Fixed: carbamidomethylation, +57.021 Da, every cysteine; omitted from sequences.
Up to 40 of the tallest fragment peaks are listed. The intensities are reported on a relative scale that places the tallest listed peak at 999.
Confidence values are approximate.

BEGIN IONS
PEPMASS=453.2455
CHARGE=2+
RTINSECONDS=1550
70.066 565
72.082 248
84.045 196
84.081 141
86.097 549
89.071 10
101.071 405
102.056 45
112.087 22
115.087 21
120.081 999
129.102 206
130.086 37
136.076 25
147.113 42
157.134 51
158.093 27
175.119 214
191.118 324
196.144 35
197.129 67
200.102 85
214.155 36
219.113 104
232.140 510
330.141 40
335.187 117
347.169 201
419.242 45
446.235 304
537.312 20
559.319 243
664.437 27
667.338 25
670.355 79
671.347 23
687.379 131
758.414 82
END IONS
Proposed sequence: FAQIVDGR, probability 99%
PTMs: none
Formula: C40H64N12O12
Calculated monoisotopic mass: 904.4767 Da
Intensity explained: 77%
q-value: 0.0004
Protein: Glycosyltransferase (GlcNAc) (LMXM_17_1020, E9AR74)
Taxon: Leishmania mexicana
Measured neutral mass: 904.476 Da
Fragment assignments: immonium V (72.082) | immonium Q-NH3 (84.045) | immonium L/I (86.097) | immonium Q (101.071) | immonium R-NH3 (112.087) | immonium F (120.081) | y1-NH3 (158.093) | y1 (175.119) | a2 (191.118) | internal-AQ (200.102) | b2 (219.113) | y2 (232.140) | b3-NH3 (330.141) | y6-H2O++ (335.187) | b3 (347.169) | y4 (446.235) | b5 (559.319) | y6-NH3 (670.355) | y6 (687.379) | y7 (758.414)

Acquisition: The sample is from Leishmania mexicana MHOM/GT/2001/U1103. Experimental condition: run type: fraction series; time: promastigote stage; material: deflagellated cell bodies; extract: detergent-soluble (1% octylglucoside supernatant); fraction: gel slice 3. The proteins were cleaved with trypsin. Instrument: Q Exactive.